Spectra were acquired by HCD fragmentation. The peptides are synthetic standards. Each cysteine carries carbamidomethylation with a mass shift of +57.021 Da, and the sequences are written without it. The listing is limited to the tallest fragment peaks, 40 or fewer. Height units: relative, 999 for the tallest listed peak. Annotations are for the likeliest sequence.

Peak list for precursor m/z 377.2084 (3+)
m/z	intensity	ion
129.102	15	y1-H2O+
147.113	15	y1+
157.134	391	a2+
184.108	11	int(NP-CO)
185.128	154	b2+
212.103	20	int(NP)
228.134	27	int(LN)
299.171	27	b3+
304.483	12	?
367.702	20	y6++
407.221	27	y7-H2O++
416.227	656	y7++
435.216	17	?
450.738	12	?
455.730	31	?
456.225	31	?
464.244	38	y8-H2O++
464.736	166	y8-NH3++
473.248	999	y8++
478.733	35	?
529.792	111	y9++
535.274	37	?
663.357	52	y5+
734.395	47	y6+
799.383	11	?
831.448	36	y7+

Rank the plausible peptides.
1. ALNPASRWSK (confidence 0.99)

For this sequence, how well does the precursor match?
Against the calculated m/z of 377.2086, the error is -0.5 ppm.

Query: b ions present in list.
b2 and b3.

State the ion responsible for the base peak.
mz=473.248; ion=y8++; description=the last 8 residues (NPASRWSK), charge 2+

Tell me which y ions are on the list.
y1, y5, y6, y7, y8 and y9.